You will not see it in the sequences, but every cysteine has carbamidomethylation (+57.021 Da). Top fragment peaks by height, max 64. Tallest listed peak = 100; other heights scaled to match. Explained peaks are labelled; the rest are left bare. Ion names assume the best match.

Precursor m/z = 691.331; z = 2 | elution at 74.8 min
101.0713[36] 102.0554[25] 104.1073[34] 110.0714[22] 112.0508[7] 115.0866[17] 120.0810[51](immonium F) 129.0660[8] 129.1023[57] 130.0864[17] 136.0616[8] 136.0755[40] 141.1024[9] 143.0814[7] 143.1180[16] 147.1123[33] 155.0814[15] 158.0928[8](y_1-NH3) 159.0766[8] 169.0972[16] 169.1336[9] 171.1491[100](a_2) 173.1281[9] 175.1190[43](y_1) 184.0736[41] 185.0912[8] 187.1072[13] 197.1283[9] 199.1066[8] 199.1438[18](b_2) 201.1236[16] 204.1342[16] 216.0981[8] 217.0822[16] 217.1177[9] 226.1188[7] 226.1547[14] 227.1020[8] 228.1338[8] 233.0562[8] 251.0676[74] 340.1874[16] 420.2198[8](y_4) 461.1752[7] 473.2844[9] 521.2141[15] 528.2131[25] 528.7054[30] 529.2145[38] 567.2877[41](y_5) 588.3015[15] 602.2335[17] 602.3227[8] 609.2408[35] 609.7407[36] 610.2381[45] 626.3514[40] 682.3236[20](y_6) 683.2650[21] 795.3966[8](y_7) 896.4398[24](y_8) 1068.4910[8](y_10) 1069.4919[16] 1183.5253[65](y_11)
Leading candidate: VVDGDTLDFSGTR (0.99)
Modified residues: none | Theoretical neutral mass: 1380.6521 Da | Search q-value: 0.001 | Taxon: Chlorella vulgaris | Order not fixed by the main ion series: G4-D5, S10-T12

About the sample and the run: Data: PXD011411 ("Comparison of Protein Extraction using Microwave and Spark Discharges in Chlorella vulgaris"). The sample comes from Chlorella vulgaris. Sample conditions: material: whole cells; treatment: spark discharge; extract: pellet; time: directly processed. Cleaved with trypsin. Run on Q Exactive, fragmented with HCD.